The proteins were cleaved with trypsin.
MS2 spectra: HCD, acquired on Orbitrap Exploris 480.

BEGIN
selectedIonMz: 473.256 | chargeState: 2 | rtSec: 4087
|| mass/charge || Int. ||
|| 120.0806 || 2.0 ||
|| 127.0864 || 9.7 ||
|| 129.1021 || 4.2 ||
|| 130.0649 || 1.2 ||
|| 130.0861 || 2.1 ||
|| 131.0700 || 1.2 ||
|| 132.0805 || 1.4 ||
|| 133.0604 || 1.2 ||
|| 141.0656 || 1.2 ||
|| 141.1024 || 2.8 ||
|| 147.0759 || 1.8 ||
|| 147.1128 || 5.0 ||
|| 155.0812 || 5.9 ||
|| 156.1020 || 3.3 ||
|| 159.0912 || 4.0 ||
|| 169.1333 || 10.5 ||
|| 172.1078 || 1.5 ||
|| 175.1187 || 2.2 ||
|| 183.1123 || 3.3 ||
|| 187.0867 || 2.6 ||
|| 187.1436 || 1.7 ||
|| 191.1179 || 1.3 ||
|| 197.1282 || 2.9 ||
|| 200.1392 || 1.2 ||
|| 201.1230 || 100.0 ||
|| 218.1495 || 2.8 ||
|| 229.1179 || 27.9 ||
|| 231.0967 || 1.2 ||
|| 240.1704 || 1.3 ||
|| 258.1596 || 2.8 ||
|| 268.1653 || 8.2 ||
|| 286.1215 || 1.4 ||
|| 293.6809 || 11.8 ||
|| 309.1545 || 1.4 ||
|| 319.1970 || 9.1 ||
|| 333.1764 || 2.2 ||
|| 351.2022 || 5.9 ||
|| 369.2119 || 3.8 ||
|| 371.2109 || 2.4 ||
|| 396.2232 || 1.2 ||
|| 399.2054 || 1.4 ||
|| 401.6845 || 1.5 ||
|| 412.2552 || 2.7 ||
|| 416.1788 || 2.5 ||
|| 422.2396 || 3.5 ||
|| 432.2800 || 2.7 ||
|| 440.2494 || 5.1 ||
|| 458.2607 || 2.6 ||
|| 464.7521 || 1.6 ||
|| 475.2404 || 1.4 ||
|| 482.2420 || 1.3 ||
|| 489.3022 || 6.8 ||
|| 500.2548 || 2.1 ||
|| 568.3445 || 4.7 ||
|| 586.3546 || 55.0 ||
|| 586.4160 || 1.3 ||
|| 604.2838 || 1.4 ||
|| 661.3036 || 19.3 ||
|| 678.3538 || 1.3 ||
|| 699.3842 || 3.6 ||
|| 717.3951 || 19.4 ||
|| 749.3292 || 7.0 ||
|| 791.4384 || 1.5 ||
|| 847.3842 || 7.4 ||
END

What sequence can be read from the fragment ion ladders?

The precursor ion (m/z 473.256, charge 2+) has a neutral mass of 944.497 Da.

Starting from water plus a proton (19.018), the y series reads from the C-terminus:
y1 147.1128: +128.0950 = K
y2 218.1495: +71.0367 = A
y3 319.1970: +101.0475 = T
y4 432.2800: +113.0830 = L/I
y5 489.3022: +57.0222 = G
y6 586.3546: +97.0524 = P
y7 717.3951: +131.0405 = M
Delta mass, final y ion to intact peptide (MH+): 228.11 = a gap, perhaps D + L/I, or E + V, or M + P

These singly charged ions give only part of the sequence: <228.11>MPGLTAK. Read L as L or I.

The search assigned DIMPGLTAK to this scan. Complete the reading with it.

DI accounts for the 228.11 gap (calc. 228.111).
Its calculated mass is 944.500 Da, and the precursor gives 944.497.

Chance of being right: 0.99
Peak assignments: int PG-CO 127.09, y1-H2O 129.10, y1-NH3 130.09, y1 147.11, int PG 155.08, y2-H2O 200.14, a2 201.12, y2 218.15, b2 229.12, int PGL 268.17, int MPG 286.12, y6^2 293.68, y3 319.20, int PGLT 369.21, int IMPG 399.21, y4 432.28, int PGLTA 440.25, y5 489.30, y6-H2O 568.34, y6 586.35, y7-H2O 699.38, y7 717.40